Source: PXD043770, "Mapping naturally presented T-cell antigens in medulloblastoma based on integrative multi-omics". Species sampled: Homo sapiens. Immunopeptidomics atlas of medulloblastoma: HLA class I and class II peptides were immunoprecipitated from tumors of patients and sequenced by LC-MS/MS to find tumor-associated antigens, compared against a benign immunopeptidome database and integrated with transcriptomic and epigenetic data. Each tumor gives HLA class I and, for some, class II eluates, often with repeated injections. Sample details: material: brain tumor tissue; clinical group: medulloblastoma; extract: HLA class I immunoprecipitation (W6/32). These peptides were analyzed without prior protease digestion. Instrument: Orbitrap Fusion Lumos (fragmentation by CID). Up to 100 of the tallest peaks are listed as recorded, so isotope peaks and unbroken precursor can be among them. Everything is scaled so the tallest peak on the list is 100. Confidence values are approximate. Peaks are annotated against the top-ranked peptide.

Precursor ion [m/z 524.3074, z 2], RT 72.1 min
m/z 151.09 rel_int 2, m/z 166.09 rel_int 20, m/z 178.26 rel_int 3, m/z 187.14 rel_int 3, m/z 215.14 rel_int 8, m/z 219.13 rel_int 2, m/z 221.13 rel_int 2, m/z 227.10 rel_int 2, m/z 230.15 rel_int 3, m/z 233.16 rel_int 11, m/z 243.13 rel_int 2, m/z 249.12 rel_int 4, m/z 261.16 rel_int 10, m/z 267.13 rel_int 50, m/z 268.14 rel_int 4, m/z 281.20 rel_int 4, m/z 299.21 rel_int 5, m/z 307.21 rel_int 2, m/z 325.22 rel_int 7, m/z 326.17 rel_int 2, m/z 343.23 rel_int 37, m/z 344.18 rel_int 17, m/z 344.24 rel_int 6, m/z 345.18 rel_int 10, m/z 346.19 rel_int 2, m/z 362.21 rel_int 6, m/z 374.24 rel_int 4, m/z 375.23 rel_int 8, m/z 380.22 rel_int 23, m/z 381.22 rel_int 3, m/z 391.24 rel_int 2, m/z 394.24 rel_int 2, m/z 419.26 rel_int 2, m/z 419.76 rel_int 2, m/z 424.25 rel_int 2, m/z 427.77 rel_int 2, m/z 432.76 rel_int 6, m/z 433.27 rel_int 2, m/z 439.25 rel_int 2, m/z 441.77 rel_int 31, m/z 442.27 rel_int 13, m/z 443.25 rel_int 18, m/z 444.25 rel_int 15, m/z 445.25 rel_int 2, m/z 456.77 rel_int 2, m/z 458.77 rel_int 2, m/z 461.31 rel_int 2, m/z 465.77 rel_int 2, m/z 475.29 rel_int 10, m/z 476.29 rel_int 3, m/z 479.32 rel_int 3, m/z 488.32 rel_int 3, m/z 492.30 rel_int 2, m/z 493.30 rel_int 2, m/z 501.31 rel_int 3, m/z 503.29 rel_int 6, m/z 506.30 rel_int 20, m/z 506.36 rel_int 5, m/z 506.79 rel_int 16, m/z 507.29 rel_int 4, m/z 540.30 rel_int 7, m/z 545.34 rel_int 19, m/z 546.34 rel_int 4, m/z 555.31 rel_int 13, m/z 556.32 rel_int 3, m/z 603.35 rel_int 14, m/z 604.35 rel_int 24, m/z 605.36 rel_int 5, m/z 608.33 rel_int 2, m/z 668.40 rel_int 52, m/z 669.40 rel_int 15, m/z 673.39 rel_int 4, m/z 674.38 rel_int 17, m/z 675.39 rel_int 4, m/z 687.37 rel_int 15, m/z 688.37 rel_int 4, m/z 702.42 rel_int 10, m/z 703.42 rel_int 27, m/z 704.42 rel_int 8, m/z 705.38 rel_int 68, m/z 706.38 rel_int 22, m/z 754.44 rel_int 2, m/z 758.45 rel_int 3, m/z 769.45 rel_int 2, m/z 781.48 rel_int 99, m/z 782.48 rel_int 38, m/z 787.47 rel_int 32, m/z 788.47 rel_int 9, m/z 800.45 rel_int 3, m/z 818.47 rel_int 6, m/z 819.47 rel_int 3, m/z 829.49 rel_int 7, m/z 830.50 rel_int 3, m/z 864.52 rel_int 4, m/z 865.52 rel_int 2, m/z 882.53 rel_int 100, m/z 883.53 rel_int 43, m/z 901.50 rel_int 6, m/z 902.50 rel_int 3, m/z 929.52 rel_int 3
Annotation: 166.09 (y1+), 267.13 (y2+), 380.22 (y3+), 493.30 (y4+), 608.33 (y5+), 705.38 (y6+), 818.47 (y7+), 230.15 (b2+), 343.23 (b3+), 555.31 (b5+), 668.40 (b6+), 781.48 (b7+), 391.24 (b7++), 882.53 (b8+), 441.77 (b8++), 249.12 (y2-H2O+), 362.21 (y3-H2O+), 475.29 (y4-H2O+), 687.37 (y6-H2O+), 800.45 (y7-H2O+), 901.50 (y8-H2O+), 325.22 (b3-H2O+), 864.52 (b8-H2O+), 432.76 (b8-H2O++), 187.14 (internal-TL-CO), 215.14 (internal-TL), 326.17 (internal-LPD), 439.25 (internal-LPDI), 443.25 (internal-DILT), 540.30 (internal-PDILT), 268.14 (y2+ isotope), 344.24 (b3+ isotope), 381.22 (y3+ isotope), 433.27 (b8-H2O++ isotope), 442.27 (b8++ isotope), 476.29 (y4-H2O+ isotope), 556.32 (b5+ isotope), 669.40 (b6+ isotope), 688.37 (y6-H2O+ isotope), 706.38 (y6+ isotope), 782.48 (b7+ isotope), 819.47 (y7+ isotope), 865.52 (b8-H2O+ isotope), 883.53 (b8+ isotope), 902.50 (y8-H2O+ isotope)
Sequences that fit:
1) KTLPDILTF 99%
Modifications: none; Formula: C50H82N10O14; Mass error: -0.9 ppm; Matched intensity: 67%; Bond coverage: 7 of 8; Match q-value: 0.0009; Taxon: Homo sapiens; Residues the ladder does not order: K1-T2
Likely also present: FLLEGIRSL/2 at m/z 524.31, with 219.13 (y2+), 261.16 (b2+), 374.24 (b3+), 375.23 (y3+), 488.32 (y4+), 503.29 (b4+), 545.34 (y5+), 673.39 (b6+), 674.38 (y6+), 787.47 (y7+), 829.49 (b7+)